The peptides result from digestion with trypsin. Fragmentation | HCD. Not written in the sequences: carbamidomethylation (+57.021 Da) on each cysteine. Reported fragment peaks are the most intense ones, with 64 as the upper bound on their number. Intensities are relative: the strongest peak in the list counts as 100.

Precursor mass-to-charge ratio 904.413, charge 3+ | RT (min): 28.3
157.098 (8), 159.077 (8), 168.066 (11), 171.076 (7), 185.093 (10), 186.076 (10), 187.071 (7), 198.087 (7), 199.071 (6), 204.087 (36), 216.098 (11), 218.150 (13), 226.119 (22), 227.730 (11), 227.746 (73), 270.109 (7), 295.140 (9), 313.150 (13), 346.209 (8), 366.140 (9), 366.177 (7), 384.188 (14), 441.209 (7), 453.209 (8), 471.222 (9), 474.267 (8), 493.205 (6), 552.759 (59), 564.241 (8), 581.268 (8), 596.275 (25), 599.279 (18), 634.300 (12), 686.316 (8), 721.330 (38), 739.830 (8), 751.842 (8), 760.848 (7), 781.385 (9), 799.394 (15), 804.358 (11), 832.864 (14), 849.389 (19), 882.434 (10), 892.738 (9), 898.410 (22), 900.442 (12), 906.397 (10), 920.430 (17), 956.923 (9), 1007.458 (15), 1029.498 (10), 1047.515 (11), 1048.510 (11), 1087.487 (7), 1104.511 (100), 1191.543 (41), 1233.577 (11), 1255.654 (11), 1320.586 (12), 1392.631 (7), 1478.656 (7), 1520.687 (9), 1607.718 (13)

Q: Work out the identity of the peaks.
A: 218.15 -> y2 +AK; 346.21 -> y3 +Q; 474.27 -> y4 +Q; 634.30 -> y5 +C; 721.33 -> y6 +S; 849.39 -> y7 +Q; 920.43 -> y8 +A; 1007.46 -> y9 +S; 552.76 -> y10++ +P; 1191.54 -> y11 +S; 596.28 -> y11++; 1320.59 -> y12 +E; 1478.66 -> y14 +GT; 739.83 -> y14++; 804.36 -> y15++ +E; 832.86 -> y16++ +G; 906.40 -> y17++ +F; 956.92 -> y18++ +T; 216.10 -> b2 +QS; 313.15 -> b3 +P; 441.21 -> b4 +Q; 599.28 -> b6 +SA; 686.32 -> b7 +S; 799.39 -> b8 +L; 900.44 -> b9 +T; 1047.52 -> b10 +F; 1233.58 -> b12 +GE; 1520.69 -> b15 +GTE; 1607.72 -> b16 +S; 198.09 -> b2-H2O; 199.07 -> b2-NH3; 295.14 -> b3-H2O; 581.27 -> b6-H2O; 781.39 -> b8-H2O; 882.43 -> b9-H2O; 1029.50 -> b10-H2O; 898.41 -> p-H2O+++; 157.10 -> internal SP-CO; 159.08 -> internal SA; 185.09 -> internal SP; 187.07 -> internal GE; 226.12 -> internal PQ; 384.19 -> internal PQSA; 471.22 -> internal PQSAS; 1048.51 -> b10 13C

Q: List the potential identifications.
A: QSPQSASLTFGEGTESPSAQSCQQAK
Reliability: firm
Alternatives: none in contention